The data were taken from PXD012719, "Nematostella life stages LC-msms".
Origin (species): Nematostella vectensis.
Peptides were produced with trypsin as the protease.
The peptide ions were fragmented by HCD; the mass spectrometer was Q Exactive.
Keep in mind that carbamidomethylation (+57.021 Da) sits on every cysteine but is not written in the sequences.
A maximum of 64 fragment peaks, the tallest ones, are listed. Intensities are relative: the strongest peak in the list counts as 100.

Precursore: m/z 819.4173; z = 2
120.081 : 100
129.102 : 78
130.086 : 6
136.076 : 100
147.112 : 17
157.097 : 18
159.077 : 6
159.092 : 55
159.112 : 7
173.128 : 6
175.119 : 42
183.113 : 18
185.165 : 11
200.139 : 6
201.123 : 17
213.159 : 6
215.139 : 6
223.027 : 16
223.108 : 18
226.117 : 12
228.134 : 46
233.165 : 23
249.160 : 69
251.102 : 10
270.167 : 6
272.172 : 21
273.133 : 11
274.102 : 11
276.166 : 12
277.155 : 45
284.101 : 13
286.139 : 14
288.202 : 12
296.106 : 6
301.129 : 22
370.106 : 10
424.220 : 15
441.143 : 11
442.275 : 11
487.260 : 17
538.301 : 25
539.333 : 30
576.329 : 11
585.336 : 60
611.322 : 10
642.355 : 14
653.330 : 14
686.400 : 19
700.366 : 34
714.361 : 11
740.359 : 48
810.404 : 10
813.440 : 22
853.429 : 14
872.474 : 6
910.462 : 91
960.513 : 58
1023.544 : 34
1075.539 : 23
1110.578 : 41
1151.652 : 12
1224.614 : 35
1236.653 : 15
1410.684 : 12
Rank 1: LNWNSLGISDYVTR
Estimated confidence: secure
Modified residues: none
Chemical formula: C73H112N20O23
Precursor mass error: -0.5 ppm
Protein match: AAA+ ATPase domain-containing protein (NEMVEDRAFT_v1g245829, A7SK91)
Protein's organism: Nematostella vectensis
Assignments:
120.081 : 100 <none>
129.102 : 78 <none>
130.086 : 6 <none>
136.076 : 100 <immonium Y>
147.112 : 17 <none>
157.097 : 18 <none>
159.077 : 6 <none>
159.092 : 55 <immonium W>
159.112 : 7 <none>
173.128 : 6 <none>
175.119 : 42 <y1>
183.113 : 18 <none>
185.165 : 11 <none>
200.139 : 6 <a2>
201.123 : 17 <none>
213.159 : 6 <none>
215.139 : 6 <none>
223.027 : 16 <none>
223.108 : 18 <none>
226.117 : 12 <none>
228.134 : 46 <b2>
233.165 : 23 <none>
249.160 : 69 <none>
251.102 : 10 <none>
270.167 : 6 <none>
272.172 : 21 <none>
273.133 : 11 <none>
274.102 : 11 <none>
276.166 : 12 <y2>
277.155 : 45 <none>
284.101 : 13 <none>
286.139 : 14 <none>
288.202 : 12 <none>
296.106 : 6 <none>
301.129 : 22 <none>
370.106 : 10 <none>
424.220 : 15 <none>
441.143 : 11 <none>
442.275 : 11 <none>
487.260 : 17 <none>
538.301 : 25 <y4>
539.333 : 30 <none>
576.329 : 11 <none>
585.336 : 60 <none>
611.322 : 10 <none>
642.355 : 14 <none>
653.330 : 14 <y5>
686.400 : 19 <none>
700.366 : 34 <none>
714.361 : 11 <none>
740.359 : 48 <y6>
810.404 : 10 <prec-H2O^2+>
813.440 : 22 <none>
853.429 : 14 <y7>
872.474 : 6 <none>
910.462 : 91 <y8>
960.513 : 58 <none>
1023.544 : 34 <y9>
1075.539 : 23 <none>
1110.578 : 41 <y10>
1151.652 : 12 <none>
1224.614 : 35 <y11>
1236.653 : 15 <none>
1410.684 : 12 <y12>